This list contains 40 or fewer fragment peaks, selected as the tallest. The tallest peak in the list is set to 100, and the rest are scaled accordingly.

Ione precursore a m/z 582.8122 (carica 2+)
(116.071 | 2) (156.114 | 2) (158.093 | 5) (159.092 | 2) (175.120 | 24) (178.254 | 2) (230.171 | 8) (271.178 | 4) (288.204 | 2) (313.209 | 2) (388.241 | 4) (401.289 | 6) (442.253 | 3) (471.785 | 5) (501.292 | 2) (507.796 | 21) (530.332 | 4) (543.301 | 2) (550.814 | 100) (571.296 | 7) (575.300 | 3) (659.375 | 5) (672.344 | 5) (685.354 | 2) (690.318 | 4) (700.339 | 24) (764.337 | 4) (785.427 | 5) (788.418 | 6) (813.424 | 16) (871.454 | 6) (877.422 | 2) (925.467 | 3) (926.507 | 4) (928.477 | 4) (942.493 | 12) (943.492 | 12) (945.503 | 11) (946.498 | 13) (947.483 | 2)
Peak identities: 550.814 [p-64^2+] | 700.339 [b4-64] | 175.120 [y1] | 813.424 [b5-64] | 230.171 [cleaved tag] | 571.296 [b3-64] | 401.289 [y3] | 788.418 [y6] | 659.375 [y5] | 158.093 [y1-17] | 530.332 [y4] | 764.337 [b4] | 271.178 [y2-17] | 926.507 [b6-64] | 442.253 [b2-64] | 877.422 [b5] | 288.204 [y2]
Call: (tmt)-M(ox)EEELLR (confidence 0.99)
Calculated monoisotopic mass: 1163.6059 Da
Bond coverage: 6 of 6
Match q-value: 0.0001
Species: Desulfitobacterium hafniense
Measured neutral mass: 1163.610 Da
Order taken from the database: none

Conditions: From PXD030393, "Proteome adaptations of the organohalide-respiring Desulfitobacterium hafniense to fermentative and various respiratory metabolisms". Organism: Desulfitobacterium hafniense DCB-2. Sample conditions: strain: DCB-2; material: cells; extract: OFF-Gel peptide fraction; fraction: 01. The digesting enzyme was trypsin. Peptides were fragmented with HCD and the spectra were recorded on Orbitrap Fusion Lumos.